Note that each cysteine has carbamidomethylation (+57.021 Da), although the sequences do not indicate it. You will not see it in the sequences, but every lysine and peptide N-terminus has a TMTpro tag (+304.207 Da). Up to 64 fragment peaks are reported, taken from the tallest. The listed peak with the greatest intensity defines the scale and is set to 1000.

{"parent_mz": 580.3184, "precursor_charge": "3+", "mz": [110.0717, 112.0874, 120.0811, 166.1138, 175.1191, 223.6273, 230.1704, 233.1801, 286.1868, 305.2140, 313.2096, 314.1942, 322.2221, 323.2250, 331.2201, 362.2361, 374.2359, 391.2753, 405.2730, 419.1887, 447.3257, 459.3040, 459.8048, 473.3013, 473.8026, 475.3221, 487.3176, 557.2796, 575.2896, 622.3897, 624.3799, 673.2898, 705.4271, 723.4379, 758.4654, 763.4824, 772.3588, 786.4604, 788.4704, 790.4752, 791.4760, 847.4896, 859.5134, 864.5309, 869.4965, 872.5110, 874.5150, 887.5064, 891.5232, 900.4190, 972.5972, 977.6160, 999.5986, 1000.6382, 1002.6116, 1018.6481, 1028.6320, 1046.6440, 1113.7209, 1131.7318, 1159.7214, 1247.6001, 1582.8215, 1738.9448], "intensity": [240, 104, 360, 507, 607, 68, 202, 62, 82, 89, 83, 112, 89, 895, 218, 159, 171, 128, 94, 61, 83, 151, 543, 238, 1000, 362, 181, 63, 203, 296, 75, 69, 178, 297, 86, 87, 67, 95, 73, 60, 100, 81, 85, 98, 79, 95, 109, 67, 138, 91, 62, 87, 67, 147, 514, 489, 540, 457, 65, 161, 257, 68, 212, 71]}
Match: GIFTVQVDEN[Deamidated]RR [99%]
Modifications: deamidation on N10 | Molecular formula: C69[13C]7H124N20[15N]2O24 | Calculated monoisotopic mass: 1737.9334 Da | Explained intensity: 33% | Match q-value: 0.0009 | Source protein: Laminin subunit alpha-2 (LAMA2, P24043) | Location: 2633-2644 | Taxon: Homo sapiens | Order not fixed by the main ion series: V5-D8
Fragment ions: 112.0874 [imm. R-NH3], 120.0811 [imm. F], 166.1138 [y2++], 175.1191 [y1], 223.6273 [y3++], 305.2140 [cleaved tag], 313.2096 [y2-H2O], 314.1942 [y2-NH3], 331.2201 [y2], 362.2361 [b1], 447.3257 [a2], 475.3221 [b2], 557.2796 [y4-H2O], 575.2896 [y4], 622.3897 [b3], 673.2898 [y5-NH3], 705.4271 [b4-H2O], 723.4379 [b4], 772.3588 [y6-NH3], 900.4190 [y7-NH3], 1247.6001 [y10-NH3], 1738.9448 [precursor]

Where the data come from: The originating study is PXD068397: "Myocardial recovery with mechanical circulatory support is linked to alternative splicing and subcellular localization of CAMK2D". Sample source (organism): Homo sapiens. The protease here was trypsin. Acquisition was done on Q Exactive HF-X. These are deconvoluted peaks, so an ion of higher charge, the precursor included, can appear at its 1+ m/z.